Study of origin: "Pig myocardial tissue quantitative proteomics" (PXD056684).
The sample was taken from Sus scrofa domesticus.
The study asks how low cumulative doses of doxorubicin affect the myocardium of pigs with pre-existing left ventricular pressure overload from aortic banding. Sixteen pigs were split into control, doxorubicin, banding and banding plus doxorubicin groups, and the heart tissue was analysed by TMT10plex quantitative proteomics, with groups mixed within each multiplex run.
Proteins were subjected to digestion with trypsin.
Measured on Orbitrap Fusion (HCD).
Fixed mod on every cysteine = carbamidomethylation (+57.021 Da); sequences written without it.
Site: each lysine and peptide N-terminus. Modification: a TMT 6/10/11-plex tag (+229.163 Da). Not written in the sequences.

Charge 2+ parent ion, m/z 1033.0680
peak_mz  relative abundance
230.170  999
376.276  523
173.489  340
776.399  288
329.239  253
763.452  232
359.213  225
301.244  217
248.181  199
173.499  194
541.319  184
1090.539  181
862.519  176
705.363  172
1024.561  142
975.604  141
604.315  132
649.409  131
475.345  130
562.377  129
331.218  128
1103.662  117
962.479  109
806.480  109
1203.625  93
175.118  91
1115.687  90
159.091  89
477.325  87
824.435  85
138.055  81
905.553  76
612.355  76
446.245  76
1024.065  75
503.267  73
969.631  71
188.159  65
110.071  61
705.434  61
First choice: ESGTTAWQLVNSSVK
Reliability: 0.99
Mods: only the fixed ones
Elemental formula: C85[13C]8H151N21[15N]2O29
Calculated mass: 2064.1257 Da
Precursor mass error: -2.1 ppm
Bonds covered: 14 of 14
Observed mass: 2064.121 Da
Residues whose order the peaks leave open: none
What each peak is: y1 = 376.276, y2 = 475.345, y3 = 562.377, y4 = 649.409, y5 = 763.452, y6 = 862.519, y7 = 975.604, y8 = 1103.662, b1 = 359.213, b2 = 446.245, b3 = 503.267, b4 = 604.315, b5 = 705.363, b6 = 776.399, b7 = 962.479, b8 = 1090.539, b9 = 1203.625, a1 = 331.218, prec-H2O²⁺ = 1024.065, prec-NH3²⁺ = 1024.561, immonium W = 159.091, whole tag = 230.170